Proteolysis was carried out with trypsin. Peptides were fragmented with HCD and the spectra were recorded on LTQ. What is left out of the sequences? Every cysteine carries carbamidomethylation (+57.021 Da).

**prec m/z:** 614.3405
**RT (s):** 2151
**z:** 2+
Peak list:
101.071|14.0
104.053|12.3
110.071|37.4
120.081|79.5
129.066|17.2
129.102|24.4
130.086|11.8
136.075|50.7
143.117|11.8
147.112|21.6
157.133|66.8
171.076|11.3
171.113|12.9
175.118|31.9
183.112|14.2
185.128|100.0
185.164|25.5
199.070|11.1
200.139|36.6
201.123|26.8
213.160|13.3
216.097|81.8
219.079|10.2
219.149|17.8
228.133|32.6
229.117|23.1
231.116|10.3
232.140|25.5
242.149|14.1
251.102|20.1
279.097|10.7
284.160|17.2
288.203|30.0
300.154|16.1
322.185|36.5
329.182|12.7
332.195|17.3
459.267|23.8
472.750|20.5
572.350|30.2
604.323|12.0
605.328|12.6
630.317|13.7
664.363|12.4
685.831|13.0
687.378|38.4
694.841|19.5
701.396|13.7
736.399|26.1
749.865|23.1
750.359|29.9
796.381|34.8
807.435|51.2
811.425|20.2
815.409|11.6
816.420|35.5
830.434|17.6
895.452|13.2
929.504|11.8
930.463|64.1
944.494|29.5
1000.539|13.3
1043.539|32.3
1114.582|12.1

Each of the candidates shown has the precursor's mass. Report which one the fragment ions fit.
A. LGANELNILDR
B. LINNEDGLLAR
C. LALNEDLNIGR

Answer: C
Matched b and y ions per candidate: 4 for A, 2 for B and 10 for C.

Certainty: 0.99
Interpreted peaks:
175.118 y1
232.140 y2
459.267 y4
572.350 y5
687.378 y6
816.420 y7
930.463 y8
1043.539 y9
1114.582 y10
185.128 b2
157.133 a2
605.328 p-H2O++